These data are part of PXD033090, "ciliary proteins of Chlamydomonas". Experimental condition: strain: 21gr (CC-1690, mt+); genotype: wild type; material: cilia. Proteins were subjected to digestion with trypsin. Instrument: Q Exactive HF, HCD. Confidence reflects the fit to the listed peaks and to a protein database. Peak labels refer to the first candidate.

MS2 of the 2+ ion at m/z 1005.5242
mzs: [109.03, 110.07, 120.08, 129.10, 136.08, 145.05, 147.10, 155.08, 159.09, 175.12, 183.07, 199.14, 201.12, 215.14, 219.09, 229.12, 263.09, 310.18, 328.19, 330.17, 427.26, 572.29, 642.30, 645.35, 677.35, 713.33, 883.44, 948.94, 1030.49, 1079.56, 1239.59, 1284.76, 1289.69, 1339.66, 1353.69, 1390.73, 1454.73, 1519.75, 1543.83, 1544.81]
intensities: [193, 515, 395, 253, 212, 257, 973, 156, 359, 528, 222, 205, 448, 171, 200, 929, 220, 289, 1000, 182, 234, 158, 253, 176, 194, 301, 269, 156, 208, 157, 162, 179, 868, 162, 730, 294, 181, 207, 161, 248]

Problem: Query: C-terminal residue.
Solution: Arginine, symbol R.

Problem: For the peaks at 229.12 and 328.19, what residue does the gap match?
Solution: Peak-to-peak difference 99.07; matches valine (V), residue mass 99.07.

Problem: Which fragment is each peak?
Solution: y1 +R (175.12) | y5 (642.30) | y6 +A (713.33) | y8 +AV (883.44) | y10++ +LM[Oxidation] (572.29) | y12 +PL (1353.69) | y12++ (677.35) | y13 +T (1454.73) | b2 +EV (229.12) | b3 +V (328.19) | b4 +V (427.26) | y10-CH4SO (1079.56) | y12-CH4SO++ (645.35) | b3-H2O (310.18) | a2 (201.12) | int VV (199.14) | int VET (330.17) | imm. H (110.07)

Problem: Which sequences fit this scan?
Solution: EVVVETPLLM[Oxidation]AVASHQDR (high, 99%)

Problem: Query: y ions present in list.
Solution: y1, y5, y6, y8, y10, y12 and y13.

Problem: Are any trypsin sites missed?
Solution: The peptide contains none.

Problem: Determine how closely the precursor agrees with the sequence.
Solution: The m/z calculates to 1005.5199, so the error is +4.3 ppm.

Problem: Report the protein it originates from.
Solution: Flagellar associated protein (CHLRE_14g614850v5, A0A2K3CXH6), residues 404 to 421.